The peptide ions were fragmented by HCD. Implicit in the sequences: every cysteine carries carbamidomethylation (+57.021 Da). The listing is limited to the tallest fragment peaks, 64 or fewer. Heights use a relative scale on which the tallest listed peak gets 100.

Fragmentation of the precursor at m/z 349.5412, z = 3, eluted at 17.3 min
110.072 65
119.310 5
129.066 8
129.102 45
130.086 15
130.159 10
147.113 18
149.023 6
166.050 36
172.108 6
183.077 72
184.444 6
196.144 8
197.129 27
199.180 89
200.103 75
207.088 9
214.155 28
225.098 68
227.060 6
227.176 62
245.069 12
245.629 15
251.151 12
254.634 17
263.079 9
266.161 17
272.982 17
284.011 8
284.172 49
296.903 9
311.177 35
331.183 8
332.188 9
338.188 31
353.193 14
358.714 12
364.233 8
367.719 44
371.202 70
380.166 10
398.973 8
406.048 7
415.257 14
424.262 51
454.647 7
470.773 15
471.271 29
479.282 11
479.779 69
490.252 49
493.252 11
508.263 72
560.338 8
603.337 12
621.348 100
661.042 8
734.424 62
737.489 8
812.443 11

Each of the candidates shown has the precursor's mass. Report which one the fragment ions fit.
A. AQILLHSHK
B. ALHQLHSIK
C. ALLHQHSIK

AQILLHSHK, option A. Looking at matched b and y ions, we get 11 for A, 1 for B and 1 for C.

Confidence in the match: secure, 99%
Annotated peaks: [(110.07, "immonium H"), (129.10, "y1-H2O"), (130.09, "y1-NH3"), (147.11, "y1"), (172.11, "a2"), (183.08, "b2-NH3"), (199.18, "int. IL-CO"), (200.10, "b2"), (207.09, "int. HS-H2O"), (225.10, "int. HS"), (227.18, "int. IL"), (245.63, "y4-H2O 2+"), (251.15, "int. LH"), (254.63, "y4 2+"), (266.16, "y2-H2O"), (284.17, "y2"), (311.18, "y5 2+"), (353.19, "y3-H2O"), (358.71, "y6-H2O 2+"), (364.23, "int. LLH"), (367.72, "y6 2+"), (371.20, "y3"), (415.26, "y7-H2O 2+"), (424.26, "y7 2+"), (479.28, "y8-H2O 2+"), (479.78, "y8-NH3 2+"), (490.25, "y4-H2O"), (508.26, "y4"), (603.34, "y5-H2O"), (621.35, "y5"), (734.42, "y6")]